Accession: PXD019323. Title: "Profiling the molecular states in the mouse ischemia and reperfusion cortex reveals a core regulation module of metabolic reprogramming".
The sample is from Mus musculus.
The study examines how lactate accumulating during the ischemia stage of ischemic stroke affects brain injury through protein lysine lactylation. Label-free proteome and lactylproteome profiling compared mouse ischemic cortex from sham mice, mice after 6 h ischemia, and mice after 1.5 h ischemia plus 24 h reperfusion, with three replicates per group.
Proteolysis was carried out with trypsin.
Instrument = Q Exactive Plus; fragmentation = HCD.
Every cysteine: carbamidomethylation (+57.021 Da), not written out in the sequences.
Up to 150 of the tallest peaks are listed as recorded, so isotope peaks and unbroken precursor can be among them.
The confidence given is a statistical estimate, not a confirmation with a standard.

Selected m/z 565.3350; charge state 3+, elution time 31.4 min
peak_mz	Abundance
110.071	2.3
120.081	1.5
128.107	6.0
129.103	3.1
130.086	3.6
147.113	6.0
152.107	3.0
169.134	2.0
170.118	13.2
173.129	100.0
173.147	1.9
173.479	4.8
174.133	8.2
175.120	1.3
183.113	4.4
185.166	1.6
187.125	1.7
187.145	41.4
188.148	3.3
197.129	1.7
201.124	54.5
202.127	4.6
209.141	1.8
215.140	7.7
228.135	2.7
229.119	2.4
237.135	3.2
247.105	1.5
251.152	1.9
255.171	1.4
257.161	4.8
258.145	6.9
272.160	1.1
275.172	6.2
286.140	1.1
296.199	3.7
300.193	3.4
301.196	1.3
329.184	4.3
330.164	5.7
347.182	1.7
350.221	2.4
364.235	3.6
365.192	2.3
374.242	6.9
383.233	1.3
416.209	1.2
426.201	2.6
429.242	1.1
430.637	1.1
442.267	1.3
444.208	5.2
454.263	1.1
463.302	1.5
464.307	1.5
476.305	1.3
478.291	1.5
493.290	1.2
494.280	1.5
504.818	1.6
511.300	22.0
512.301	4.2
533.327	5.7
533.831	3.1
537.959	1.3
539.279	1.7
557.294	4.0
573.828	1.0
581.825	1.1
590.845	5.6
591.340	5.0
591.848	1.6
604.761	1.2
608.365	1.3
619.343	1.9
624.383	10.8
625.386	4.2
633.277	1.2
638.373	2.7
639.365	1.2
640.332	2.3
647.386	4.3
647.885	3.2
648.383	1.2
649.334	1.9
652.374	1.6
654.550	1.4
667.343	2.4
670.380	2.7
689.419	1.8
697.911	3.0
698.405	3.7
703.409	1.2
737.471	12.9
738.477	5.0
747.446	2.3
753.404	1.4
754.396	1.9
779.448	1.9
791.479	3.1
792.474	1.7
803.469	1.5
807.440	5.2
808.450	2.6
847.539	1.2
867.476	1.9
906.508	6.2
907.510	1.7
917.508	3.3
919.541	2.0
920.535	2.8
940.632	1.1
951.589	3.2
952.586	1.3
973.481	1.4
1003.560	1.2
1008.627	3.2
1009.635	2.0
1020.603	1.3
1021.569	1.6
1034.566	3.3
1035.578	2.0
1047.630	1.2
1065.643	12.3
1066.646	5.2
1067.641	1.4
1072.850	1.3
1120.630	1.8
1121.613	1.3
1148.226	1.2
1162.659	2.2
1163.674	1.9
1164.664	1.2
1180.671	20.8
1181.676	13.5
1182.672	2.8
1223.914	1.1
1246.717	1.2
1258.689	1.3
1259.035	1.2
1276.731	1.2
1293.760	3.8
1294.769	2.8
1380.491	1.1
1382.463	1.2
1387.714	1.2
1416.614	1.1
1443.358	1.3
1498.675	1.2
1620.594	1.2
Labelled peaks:
mz,ion
110.071,H immonium
129.103,y1-H2O
130.086,y1-NH3
147.113,y1
173.129,a2
174.133,a2 M+1
183.113,b2-H2O
187.145,internal TL-CO
188.148,internal TL-CO M+1
197.129,internal TL-H2O
201.124,b2
202.127,b2 M+1
209.141,internal HV-CO
215.140,internal TL
228.135,internal VQ
229.119,internal LD
237.135,internal HV
251.152,internal IH
257.161,y2-H2O
258.145,y2-NH3
272.160,internal GK[hydroxyisobutyryl]
275.172,y2
286.140,internal LDG
300.193,b3
301.196,b3 M+1
329.184,internal GGK[hydroxyisobutyryl]
350.221,internal IHV
364.235,internal LIH
365.192,internal HVQ
374.242,y3
383.233,b4-H2O
442.267,internal GGK[hydroxyisobutyryl]L
444.208,internal DGGK[hydroxyisobutyryl]
463.302,internal LIHV
476.305,y7 2+
493.290,y4-H2O
494.280,y4-NH3
504.818,y8 2+
511.300,y4
512.301,y4 M+1
533.327,y9 2+
533.831,y9 2+ M+1
581.825,y10-H2O 2+
590.845,y10 2+
624.383,y5
625.386,y5 M+1
638.373,y11-H2O 2+
647.386,y11 2+
647.885,y11 2+ M+1
648.383,y11 2+ M+2
652.374,b12-NH3 2+
697.911,y12 2+
737.471,y6
738.477,y6 M+1
747.446,y13 2+
951.589,y7
952.586,y7 M+1
1008.627,y8
1009.635,y8 M+1
1065.643,y9
1066.646,y9 M+1
1067.641,y9 M+2
1162.659,y10-H2O
1180.671,y10
1181.676,y10 M+1
1182.672,y10 M+2
1276.731,y11-NH3
1293.760,y11
1294.769,y11 M+1
Top candidate: SLVTLDGGK[hydroxyisobutyryl]LIHVQK (fairly confident, 90%)
Mods: hydroxyisobutyrylation on K9 | Elemental formula: C76H132N20O23 | Calculated mass: 1692.9774 Da | Precursor error: +3.4 ppm | Bond coverage: 13 of 14 | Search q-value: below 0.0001 | From protein: Fatty acid-binding protein, heart (Fabp3, P11404) | Organism: Mus musculus | Precursor neutral mass: 1692.983 Da | Residues whose order the peaks leave open: S1-L2